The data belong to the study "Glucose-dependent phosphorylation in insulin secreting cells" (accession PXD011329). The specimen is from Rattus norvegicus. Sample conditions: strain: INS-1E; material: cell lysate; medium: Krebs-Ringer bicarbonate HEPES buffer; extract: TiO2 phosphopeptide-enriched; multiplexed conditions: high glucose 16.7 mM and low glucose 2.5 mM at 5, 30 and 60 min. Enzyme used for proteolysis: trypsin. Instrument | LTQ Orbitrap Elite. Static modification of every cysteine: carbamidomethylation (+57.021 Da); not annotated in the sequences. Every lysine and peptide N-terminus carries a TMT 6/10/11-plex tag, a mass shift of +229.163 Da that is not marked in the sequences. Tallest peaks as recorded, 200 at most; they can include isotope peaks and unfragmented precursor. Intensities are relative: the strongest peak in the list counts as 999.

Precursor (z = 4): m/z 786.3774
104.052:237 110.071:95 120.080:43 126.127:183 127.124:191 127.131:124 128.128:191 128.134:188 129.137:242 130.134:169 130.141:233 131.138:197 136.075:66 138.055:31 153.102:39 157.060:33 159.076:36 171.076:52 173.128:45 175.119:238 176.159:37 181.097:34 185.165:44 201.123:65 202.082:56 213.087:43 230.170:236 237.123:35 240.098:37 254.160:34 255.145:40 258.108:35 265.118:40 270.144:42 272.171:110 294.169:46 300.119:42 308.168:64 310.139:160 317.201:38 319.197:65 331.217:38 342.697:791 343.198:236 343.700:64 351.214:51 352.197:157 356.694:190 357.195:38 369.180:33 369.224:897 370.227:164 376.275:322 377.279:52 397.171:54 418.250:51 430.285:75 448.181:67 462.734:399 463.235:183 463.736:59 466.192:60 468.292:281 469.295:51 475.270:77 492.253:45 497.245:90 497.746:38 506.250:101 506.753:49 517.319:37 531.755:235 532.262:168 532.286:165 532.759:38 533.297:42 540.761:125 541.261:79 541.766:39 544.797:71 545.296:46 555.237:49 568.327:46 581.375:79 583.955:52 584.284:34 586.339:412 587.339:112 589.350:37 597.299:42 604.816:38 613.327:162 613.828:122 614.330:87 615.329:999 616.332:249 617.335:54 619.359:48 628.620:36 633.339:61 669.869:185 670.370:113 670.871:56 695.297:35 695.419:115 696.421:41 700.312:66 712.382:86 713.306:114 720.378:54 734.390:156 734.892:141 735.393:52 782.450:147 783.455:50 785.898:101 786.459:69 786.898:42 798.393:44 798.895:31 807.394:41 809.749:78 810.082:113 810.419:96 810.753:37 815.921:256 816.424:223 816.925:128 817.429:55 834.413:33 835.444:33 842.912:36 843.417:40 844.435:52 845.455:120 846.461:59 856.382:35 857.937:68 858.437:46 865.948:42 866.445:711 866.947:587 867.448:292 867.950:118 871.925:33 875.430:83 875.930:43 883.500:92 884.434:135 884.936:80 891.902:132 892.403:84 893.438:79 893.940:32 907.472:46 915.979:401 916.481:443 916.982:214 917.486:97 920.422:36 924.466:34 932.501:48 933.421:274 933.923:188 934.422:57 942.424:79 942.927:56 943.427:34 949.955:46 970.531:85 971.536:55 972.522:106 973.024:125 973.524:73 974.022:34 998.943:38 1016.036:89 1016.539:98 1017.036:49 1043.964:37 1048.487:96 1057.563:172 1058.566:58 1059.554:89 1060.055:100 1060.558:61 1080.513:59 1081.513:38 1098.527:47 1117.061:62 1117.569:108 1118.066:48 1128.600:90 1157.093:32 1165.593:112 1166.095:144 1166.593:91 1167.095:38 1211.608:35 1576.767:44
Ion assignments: 175.119 y1 | 272.171 y2 | 369.224 y3 | 468.292 y4 | 581.375 y5 | 695.419 y6 | 782.450 y7 | 883.500 y8 | 970.531 y9 | 1057.563 y10 | 1128.600 y11 | 331.217 b1 | 430.285 b2 | 517.319 b3 | 700.312 b10(2+) | 856.382 b14(2+) | 891.902 b15(2+) | 942.424 b16(2+) | 254.160 y2-H2O | 255.145 y2-NH3 | 351.214 y3-H2O | 352.197 y3-NH3 | 586.339 b4-H3PO4 | 1048.487 b8-H3PO4 | 807.394 b14-H3PO4(2+) | 842.912 b15-H3PO4(2+) | 893.438 b16-H3PO4(2+) | 933.421 b16-H2O(2+) | 998.943 b17-H2O(2+) | 104.052 M immonium | 230.170 tag ion | 126.127 reporter | 127.124 reporter | 127.131 reporter | 128.128 reporter | 128.134 reporter | 129.137 reporter | 130.134 reporter | 130.141 reporter | 131.138 reporter | 370.227 y3 13C | 469.295 y4 13C | 587.339 b4-H3PO4 13C | 696.421 y6 13C | 783.455 y7 13C | 843.417 b15-H3PO4(2+) 13C | 892.403 b15(2+) 13C | 893.940 b16-H3PO4(2+) 13C | 933.923 b16-H2O(2+) 13C | 934.422 b16-H2O(2+) 13C2 | 942.927 b16(2+) 13C | 943.427 b16(2+) 13C2 | 971.536 y9 13C | 1058.566 y10 13C
Assignment: TVSS[Phospho]PPTS[Phospho]PRPGSAATMASSTSNIVPPR
ID confidence: 0.65
Alternative assignments: TVS[Phospho]SPPTS[Phospho]PRPGSAATMASSTSNIVPPR 0.15; TVSS[Phospho]PPT[Phospho]SPRPGSAATMASSTSNIVPPR 0.10
Measured neutral mass: 3141.480 Da